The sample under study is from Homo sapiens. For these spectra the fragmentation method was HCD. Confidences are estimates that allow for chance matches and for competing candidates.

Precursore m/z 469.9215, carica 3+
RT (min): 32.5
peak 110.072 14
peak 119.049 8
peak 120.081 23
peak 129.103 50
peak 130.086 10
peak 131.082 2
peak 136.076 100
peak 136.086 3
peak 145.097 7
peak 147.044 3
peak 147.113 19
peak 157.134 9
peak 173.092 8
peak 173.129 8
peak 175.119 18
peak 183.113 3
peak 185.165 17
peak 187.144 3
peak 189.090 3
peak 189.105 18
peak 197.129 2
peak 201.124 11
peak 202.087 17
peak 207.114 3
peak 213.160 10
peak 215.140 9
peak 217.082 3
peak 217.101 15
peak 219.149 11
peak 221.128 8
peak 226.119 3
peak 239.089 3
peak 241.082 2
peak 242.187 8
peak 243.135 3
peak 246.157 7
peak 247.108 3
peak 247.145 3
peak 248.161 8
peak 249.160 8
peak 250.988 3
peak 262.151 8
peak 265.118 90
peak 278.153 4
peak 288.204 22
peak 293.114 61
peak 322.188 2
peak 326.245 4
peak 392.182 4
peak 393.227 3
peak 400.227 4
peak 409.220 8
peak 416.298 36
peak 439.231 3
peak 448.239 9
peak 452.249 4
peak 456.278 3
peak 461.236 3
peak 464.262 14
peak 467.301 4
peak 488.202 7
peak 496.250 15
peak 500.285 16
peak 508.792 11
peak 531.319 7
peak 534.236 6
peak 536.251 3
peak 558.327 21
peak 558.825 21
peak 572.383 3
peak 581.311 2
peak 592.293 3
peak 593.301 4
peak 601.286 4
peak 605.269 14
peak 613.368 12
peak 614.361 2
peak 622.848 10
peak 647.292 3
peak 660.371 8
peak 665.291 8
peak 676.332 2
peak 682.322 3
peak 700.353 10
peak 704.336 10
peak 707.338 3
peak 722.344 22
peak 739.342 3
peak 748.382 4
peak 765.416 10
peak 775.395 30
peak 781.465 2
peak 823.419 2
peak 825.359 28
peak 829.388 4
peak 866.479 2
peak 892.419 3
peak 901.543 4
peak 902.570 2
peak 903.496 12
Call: YEVLKDEDLRK, 99%
Modifications: none; Chemical formula: C62H102N16O21; Precursor error: +1.5 ppm; Intensity explained: 51%; Cleavages seen: 9 of 10; From protein: DnaJ homolog subfamily C member 10 (DNAJC10, Q8IXB1); Protein positions: 84-94; Species: Homo sapiens; Observed mass: 1406.743 Da; Residues the ladder does not order: L9-R10
Fragment ions:
129.103	y1-18
130.086	y1-17
136.076	immonium Y
147.113	y1
185.165	int VL-28
213.160	int VL
242.187	int LK
265.118	a2
293.114	b2
392.182	b3
416.298	y3
452.249	y7^2
488.202	int KDED
500.285	y8-17^2
508.792	y8^2
531.319	y4
558.327	y9^2
558.825	y9^2 isotope
622.848	y10^2
660.371	y5
748.382	b6
775.395	y6
903.496	y7